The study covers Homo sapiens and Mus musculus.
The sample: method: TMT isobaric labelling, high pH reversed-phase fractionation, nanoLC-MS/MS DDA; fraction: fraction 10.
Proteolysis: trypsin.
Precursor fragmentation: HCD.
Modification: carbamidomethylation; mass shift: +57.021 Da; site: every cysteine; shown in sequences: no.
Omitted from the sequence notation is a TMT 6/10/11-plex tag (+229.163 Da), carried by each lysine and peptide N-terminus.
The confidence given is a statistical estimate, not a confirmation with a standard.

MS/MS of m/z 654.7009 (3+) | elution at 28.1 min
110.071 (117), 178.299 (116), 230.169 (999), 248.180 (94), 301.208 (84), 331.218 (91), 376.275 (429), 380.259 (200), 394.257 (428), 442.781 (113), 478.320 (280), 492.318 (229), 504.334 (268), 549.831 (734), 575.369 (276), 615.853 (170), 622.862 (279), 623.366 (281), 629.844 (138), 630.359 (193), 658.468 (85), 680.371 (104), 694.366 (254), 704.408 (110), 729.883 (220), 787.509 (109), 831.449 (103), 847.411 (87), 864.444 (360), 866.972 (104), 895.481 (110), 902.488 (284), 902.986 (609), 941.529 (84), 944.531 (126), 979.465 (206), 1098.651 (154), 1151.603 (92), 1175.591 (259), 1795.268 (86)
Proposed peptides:
1. AKEPVDCEAQK 99%
Chemical formula: C76[13C]12H147N18[15N]3O26S
Theoretical neutral mass: 1961.0860 Da
Error: -2.6 ppm
Matched intensity: 62%
Bond coverage: 10 of 10
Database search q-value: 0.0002
What each peak is:
230.17: cleaved tag
549.83: b6^2
376.28: y1
394.26: b3^2
864.44: y5
575.37: y3
504.33: y2
1175.59: y8
694.37: b8^2
492.32: b5^2
729.88: b9^2
979.47: y6
1098.65: b6
629.84: b7^2
442.78: b4^2
704.41: y4
787.51: b3
831.45: y10^2
847.41: y5-NH3
658.47: b2
301.21: b1